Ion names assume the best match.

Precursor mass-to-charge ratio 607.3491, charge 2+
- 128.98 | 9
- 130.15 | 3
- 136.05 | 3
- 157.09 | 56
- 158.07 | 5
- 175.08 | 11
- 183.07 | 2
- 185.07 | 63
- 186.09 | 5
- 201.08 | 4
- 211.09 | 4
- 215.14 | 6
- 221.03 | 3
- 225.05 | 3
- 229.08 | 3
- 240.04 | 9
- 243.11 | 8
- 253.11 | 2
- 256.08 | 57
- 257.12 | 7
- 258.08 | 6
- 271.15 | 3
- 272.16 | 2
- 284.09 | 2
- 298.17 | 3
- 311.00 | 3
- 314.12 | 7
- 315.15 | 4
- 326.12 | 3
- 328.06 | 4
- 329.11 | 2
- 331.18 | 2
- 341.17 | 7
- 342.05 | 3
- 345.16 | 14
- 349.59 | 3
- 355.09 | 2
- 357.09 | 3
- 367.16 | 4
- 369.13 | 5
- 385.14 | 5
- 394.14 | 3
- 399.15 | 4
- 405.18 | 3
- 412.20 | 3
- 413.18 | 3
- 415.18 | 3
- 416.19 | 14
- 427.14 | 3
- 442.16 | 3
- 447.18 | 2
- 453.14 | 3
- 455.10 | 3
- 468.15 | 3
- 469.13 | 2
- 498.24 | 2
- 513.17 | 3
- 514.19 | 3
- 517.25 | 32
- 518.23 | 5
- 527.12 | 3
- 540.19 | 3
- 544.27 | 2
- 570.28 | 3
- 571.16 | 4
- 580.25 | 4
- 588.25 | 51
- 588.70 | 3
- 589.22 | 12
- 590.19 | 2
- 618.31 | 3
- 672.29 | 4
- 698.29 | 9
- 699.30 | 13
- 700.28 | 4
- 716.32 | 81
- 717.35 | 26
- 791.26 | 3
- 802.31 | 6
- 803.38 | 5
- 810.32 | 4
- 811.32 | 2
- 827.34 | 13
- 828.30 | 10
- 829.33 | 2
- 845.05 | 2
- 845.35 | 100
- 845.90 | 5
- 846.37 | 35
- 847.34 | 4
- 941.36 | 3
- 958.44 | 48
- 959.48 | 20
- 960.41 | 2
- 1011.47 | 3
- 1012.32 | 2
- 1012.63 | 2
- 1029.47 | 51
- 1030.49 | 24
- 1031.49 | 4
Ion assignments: 845.35: y8 | 716.32: y7 | 185.07: b2 | 256.08: b3 | 157.09: a2 | 588.25: y6 | 1029.47: y10 | 958.44: y9 | 517.25: y5 | 717.35: y7 M+1 | 1030.49: y10 M+1 | 959.48: y9 M+1 | 345.16: y3 | 416.19: y4 | 827.34: y8-H2O | 699.30: y7-NH3 | 175.08: y1 | 698.29: y7-H2O | 341.17: a4 | 518.23: y5 M+1 | 369.13: b4 | 700.28: y7-NH3 M+1 | 399.15: y4-NH3 | 570.28: y6-H2O | 498.24: b5
Best match: ALALEQATAGIR (99%)
Modified residues: none | Mass error: +0.8 ppm | Share of listed intensity explained: 70% | Bond coverage: 9 of 11 | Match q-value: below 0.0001 | From protein: Short-chain dehydrogenase/reductase SDR (Tery_2914, Q110J2) | Position in protein: 170-181 | Species: Trichodesmium erythraeum | Precursor neutral mass: 1212.684 Da | Stretches of unproven order: A1-L2, G10-I11

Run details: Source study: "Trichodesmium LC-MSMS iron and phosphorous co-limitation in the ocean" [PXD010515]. This one is from Trichodesmium erythraeum IMS101. Sample conditions: strain: IMS101. Protease: trypsin. The spectra were recorded on Orbitrap Fusion. Expect fragment mass errors of up to 0.5 m/z.